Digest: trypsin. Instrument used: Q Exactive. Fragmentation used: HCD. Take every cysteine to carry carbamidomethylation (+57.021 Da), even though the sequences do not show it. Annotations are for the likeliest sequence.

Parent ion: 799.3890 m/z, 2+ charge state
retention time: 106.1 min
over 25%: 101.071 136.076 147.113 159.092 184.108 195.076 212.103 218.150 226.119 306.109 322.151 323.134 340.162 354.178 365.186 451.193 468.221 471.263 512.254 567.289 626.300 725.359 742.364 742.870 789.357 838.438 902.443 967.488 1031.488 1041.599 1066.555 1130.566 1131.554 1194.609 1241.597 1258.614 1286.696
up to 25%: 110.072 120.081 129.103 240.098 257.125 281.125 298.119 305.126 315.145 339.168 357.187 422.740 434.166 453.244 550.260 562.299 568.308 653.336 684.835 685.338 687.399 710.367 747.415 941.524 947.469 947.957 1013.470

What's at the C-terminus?
K (lysine).

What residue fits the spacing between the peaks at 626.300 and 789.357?
For a gap of 163.057, the match is tyrosine (Y), with residue mass 163.063.

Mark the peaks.
1031.49 = y8, 340.16 = b3, 789.36 = y6, 1130.57 = y9, 101.07 = immonium Q, 967.49 = y8-64, 226.12 = int PQ, 323.13 = b3-17, 468.22 = b4, 1258.61 = y10, 354.18 = int PQQ, 451.19 = b4-17, 626.30 = y5, 902.44 = y7, 1066.56 = y9-64, 725.36 = y6-64, 1194.61 = y10-64, 742.87 = y12^2+i, 322.15 = b3-18, 184.11 = a2, 212.10 = b2, 195.08 = b2-17, 742.36 = y12^2, 147.11 = y1, 136.08 = immonium Y, 365.19 = y3, 512.25 = y4, 567.29 = b5, 218.15 = y2, 1241.60 = y10-17, 562.30 = y5-64, 120.08 = immonium F, 685.34 = y11-18^2+i, 550.26 = b5-17, 257.13 = int QQ, 453.24 = int PQQV, 710.37 = y12-64^2, 129.10 = y1-18, 684.84 = y11-18^2, 1013.47 = y8-18

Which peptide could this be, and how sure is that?
- NPQQVELYNFM[+15.9949]AK | confident

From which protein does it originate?
Methionine--tRNA ligase, cytoplasmic (mars1, A0AB32TPL0, Danio rerio), residues 569 to 581.

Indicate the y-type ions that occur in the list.
y1, y2, y3, y4, y5, y6, y7, y8, y9, y10 and y12.